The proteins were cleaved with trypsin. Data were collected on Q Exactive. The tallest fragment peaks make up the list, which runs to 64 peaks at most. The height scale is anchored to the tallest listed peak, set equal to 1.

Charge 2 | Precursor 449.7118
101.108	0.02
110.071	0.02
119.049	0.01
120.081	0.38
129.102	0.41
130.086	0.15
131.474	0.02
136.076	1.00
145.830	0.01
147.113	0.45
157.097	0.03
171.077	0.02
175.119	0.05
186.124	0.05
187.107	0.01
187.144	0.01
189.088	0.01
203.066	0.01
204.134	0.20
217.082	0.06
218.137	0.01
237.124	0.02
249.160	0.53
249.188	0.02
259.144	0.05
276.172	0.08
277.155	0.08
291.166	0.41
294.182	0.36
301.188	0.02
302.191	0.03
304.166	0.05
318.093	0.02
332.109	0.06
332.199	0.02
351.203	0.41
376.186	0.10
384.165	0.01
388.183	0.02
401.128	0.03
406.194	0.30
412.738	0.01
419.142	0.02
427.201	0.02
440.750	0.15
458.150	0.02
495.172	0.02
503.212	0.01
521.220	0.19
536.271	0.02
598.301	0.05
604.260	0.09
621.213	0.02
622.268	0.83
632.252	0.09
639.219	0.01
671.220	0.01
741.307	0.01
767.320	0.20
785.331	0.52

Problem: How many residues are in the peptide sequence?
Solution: The peptide has 8 residues.

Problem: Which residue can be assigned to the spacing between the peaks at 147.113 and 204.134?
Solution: Between the peaks lies a gap of 57.021, matching glycine (G), for which the residue mass is 57.021.

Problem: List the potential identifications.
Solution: IYTDDSGK (prob. 99%)

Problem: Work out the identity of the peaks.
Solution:
ion	m/z
y1+	147.113
y2+	204.134
y3+	291.166
y4+	406.194
y5+	521.220
y6+	622.268
y7+	785.331
b2+	277.155
y1-H2O+	129.102
y1-NH3+	130.086
y2-H2O+	186.124
y2-NH3+	187.107
y4-H2O+	388.183
y5-H2O+	503.212
y6-H2O+	604.260
y7-H2O+	767.320
y7-H2O++	384.165
b2-H2O+	259.144
a2+	249.160
TD-CO internal	189.088
DS internal	203.066
TD internal	217.082
DDS internal	318.093
TDD internal	332.109
TDDS internal	419.142
YTDD internal	495.172
Imm-K	101.108
Imm-Y	136.076

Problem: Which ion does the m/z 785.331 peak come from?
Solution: m/z 785.331 is due to y7+, that is, the last 7 residues (YTDDSGK), charge 1+.

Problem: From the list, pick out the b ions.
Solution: b2.

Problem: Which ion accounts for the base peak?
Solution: The ion Imm-Y gives the peak at m/z 136.076; it corresponds to the immonium ion of tyrosine.